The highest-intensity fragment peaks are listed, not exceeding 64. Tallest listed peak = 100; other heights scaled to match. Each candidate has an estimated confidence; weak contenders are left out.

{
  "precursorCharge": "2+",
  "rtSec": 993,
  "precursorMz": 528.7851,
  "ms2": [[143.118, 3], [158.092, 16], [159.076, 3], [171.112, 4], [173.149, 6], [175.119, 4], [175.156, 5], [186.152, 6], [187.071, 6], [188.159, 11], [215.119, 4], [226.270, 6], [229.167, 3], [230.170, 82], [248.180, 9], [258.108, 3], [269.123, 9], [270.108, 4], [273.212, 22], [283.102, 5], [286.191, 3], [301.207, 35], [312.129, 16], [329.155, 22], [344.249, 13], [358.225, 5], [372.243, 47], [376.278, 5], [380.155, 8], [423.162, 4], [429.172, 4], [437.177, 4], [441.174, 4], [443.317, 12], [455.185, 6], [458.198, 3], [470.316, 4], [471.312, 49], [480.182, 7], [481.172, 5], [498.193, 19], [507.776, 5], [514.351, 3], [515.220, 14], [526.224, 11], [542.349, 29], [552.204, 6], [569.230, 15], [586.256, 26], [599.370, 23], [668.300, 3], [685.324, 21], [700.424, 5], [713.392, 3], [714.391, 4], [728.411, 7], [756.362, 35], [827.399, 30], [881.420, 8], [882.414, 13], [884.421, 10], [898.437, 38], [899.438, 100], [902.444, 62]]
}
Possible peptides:
- [TMT6plex]-AAVAGED[Dehydrated]GR (probable)
Modifications: a TMT 6/10/11-plex tag on the N-terminus and dehydration on D7
Chemical formula: C41[13C]4H74N13[15N]O15
Precursor error: -0.6 ppm
Order not fixed by the main ion series: D7-G8
Labelled peaks: y1 = 175.12; y3 = 329.16; y4 = 458.20; y5 = 515.22; y6 = 586.26; y7 = 685.32; y8 = 756.36; b1 = 301.21; b2 = 372.24; b3 = 471.31; b4 = 542.35; b5 = 599.37; b6 = 728.41; y1-NH3 = 158.09; y3-NH3 = 312.13; y4-NH3 = 441.17; y5-NH3 = 498.19; y6-NH3 = 569.23; y7-NH3 = 668.30; a1 = 273.21; a2 = 344.25; a3 = 443.32; a4 = 514.35; int. AV-CO = 143.12; int. GE-CO = 159.08; int. AV = 171.11; int. GE = 187.07; int. AGE = 258.11; cleaved tag = 230.17

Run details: The sample was taken from Homo sapiens. Sample details: strain: SaOS-2; material: osteosarcoma cells; tmt mix: MST4 overexpression and empty vector control, three replicates each. The enzyme used for digestion was trypsin. Acquisition: HCD on Orbitrap Fusion.